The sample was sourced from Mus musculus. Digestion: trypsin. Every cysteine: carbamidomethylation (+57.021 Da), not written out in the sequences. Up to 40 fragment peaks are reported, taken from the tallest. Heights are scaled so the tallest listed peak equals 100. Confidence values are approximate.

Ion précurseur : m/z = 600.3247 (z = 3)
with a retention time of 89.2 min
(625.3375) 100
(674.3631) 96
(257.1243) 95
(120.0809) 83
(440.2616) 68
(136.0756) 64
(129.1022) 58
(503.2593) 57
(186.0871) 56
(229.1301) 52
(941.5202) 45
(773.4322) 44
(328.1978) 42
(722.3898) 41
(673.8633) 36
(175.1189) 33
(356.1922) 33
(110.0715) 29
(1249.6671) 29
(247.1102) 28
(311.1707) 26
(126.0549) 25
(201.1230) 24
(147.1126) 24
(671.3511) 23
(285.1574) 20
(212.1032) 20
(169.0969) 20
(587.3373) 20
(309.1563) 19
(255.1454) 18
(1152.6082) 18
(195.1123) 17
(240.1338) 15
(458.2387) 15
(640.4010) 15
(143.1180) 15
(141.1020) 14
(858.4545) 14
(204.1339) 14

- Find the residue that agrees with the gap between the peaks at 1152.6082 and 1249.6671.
  Observed difference: 97.0589. Matching residue: proline (P). Residue mass: 97.0528.

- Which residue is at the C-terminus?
  Arginine [R].

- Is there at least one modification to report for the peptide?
  No.

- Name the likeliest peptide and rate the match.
  1) AGGAVPPPPNPAVSFPAPR [firm]

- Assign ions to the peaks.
  120.08,imm F
141.10,PA-CO internal
169.10,PA internal
175.12,y1
186.09,b3
195.11,PP internal
212.10,PN internal
229.13,a4
255.15,y2-NH3
257.12,b4
285.16,GGAV internal
309.16,PPN internal
328.20,a5
356.19,b5
440.26,y4
503.26,PPPPN internal
625.34,y12 2+
673.86,y13 2+
674.36,y6
722.39,y14 2+
773.43,y7
858.45,b10
941.52,y9
1152.61,y11
1249.67,y12